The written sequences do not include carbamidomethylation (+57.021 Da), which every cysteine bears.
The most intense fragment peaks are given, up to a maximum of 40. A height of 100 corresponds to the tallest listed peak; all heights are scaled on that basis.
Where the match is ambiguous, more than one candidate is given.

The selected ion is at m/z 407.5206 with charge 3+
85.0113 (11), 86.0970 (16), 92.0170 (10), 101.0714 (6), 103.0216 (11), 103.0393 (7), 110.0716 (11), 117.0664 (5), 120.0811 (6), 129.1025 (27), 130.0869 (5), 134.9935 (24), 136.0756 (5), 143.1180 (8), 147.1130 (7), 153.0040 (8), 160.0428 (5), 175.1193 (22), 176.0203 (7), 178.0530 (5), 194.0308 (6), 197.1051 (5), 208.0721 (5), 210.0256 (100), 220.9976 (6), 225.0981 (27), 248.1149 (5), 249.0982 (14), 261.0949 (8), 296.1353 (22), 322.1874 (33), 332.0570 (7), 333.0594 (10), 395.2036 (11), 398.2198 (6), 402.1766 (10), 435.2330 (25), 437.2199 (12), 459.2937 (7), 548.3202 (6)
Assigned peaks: 175.1193 (y1 +R); 322.1874 (y2 +F); 225.0981 (b2 +SH); 296.1353 (b3 +A); 395.2036 (b4 +V); 197.1051 (a2); 101.0714 (Imm-Q); 110.0716 (Imm-H); 120.0811 (Imm-F)
Candidate peptides:
1. SHAVQNM[+15.9949]DFR: high
Modified residues: oxidation on M7
Theoretical neutral mass: 1219.5404 Da
Precursor mass error: -0.4 ppm
Protein: Cell membrane protein YLR413W (YLR413W, Q06689)
Position in protein: 477-486
Order not shown by the fragments: S1-H2, Q5-D8

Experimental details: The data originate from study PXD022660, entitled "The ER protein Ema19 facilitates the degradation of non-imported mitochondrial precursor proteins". The study covers Chlamydomonas reinhardtii and Saccharomyces cerevisiae. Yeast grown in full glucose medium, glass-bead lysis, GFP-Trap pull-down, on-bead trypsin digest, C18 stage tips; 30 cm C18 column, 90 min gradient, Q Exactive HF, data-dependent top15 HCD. Sample conditions: material: cell lysate; medium: full medium with 2% glucose; extract: GFP-Trap co-immunoprecipitation, on-bead tryptic digest. The protein sample was treated with trypsin for digestion. Note that the instrument was Q Exactive HF. Processing: isotope clusters collapsed and converted to charge 1; other peaks left as measured.